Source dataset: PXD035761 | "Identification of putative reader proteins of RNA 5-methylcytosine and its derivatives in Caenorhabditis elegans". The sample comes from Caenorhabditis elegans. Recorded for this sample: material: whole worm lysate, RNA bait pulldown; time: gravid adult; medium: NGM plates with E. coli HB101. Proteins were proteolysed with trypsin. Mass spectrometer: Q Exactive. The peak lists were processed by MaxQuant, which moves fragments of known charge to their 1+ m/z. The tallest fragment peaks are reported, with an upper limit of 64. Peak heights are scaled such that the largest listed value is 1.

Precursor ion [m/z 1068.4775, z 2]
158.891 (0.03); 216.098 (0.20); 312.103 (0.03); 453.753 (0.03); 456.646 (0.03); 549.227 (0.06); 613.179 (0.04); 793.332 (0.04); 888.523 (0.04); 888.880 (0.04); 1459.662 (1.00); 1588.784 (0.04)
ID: SQFDAQPENVNISEESEGR [low]
Precursor neutral mass: 2134.940 Da
Fragment assignments: 793.33 y(7) | 1459.66 y(13) | 216.10 b(2) | 549.23 b(5)